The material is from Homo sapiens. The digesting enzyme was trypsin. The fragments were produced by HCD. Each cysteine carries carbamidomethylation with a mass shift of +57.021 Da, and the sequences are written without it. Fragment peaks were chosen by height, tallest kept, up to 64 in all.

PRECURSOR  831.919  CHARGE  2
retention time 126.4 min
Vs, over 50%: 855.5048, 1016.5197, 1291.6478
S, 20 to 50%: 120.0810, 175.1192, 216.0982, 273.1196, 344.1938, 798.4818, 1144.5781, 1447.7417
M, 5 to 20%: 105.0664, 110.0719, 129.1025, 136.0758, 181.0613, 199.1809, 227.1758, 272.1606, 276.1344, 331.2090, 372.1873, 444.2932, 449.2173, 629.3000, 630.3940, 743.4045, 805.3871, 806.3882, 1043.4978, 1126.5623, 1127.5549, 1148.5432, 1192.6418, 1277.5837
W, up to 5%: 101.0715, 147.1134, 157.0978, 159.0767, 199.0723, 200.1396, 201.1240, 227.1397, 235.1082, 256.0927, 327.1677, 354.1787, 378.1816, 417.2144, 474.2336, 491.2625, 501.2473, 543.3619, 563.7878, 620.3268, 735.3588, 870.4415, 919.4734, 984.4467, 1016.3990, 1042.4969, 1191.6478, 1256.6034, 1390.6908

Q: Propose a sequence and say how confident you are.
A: SQGVFQ(+0.98)CGPASVIGVR
Confidence: 99%

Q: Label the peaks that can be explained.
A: 101.07 [imm(Q)] | 120.08 [imm(F)] | 129.10 [int. GV-CO] | 157.10 [int. GV] | 159.08 [int. AS] | 175.12 [y1] | 199.07 [b2-NH3] | 216.10 [b2] | 256.09 [b3-NH3] | 273.12 [b3] | 331.21 [y3] | 344.19 [a4] | 354.18 [b4-H2O] | 372.19 [b4] | 444.29 [y4] | 501.25 [b5-H2O] | 543.36 [y5] | 563.79 [y11-H2O^2] | 630.39 [y6] | 798.48 [y8] | 855.50 [y9] | 1126.56 [y11-H2O] | 1127.55 [y11-NH3] | 1144.58 [y11] | 1291.65 [y12] | 1447.74 [y14]